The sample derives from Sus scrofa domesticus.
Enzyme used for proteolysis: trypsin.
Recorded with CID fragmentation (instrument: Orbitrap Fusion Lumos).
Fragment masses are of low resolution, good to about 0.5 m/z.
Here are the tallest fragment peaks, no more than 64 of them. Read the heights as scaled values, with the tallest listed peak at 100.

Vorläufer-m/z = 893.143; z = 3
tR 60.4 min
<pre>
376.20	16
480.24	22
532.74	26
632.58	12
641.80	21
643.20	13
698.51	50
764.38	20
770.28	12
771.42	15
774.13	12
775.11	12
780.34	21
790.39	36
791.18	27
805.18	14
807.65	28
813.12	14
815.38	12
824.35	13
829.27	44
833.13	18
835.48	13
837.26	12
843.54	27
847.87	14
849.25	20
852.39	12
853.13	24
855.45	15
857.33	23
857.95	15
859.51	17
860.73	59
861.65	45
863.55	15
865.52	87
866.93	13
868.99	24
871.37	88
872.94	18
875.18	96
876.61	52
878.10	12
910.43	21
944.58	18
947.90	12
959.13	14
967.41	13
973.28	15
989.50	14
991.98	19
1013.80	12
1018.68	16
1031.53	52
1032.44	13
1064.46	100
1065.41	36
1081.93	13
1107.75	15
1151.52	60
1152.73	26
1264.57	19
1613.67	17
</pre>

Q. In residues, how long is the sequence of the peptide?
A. Number of residues: 25.

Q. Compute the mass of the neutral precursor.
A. By the relation M = (m/z − 1.00728) × 3, M is 2676.407 Da.

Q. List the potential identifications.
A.
1) (tmt)-AGEEGTLGSPATLLSPGPVAYPHAR: 99%

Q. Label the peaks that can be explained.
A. y4 at 480.24 | y5 at 643.20 | y8 at 910.43 | y9 at 967.41 | y10 at 1064.46 | y10^2 at 532.74 | y11 at 1151.52 | y12 at 1264.57 | y16^2 at 824.35 | b8 at 944.58 | b14^2 at 764.38 | b15 at 1613.67 | b15^2 at 807.65 | b12-H2O^2 at 641.80 | b13-H2O^2 at 698.51 | y21^2 or b9 at 1031.53 | y10 isotope at 1065.41

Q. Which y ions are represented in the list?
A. y4, y5, y8, y9, y10, y11, y12 and y16.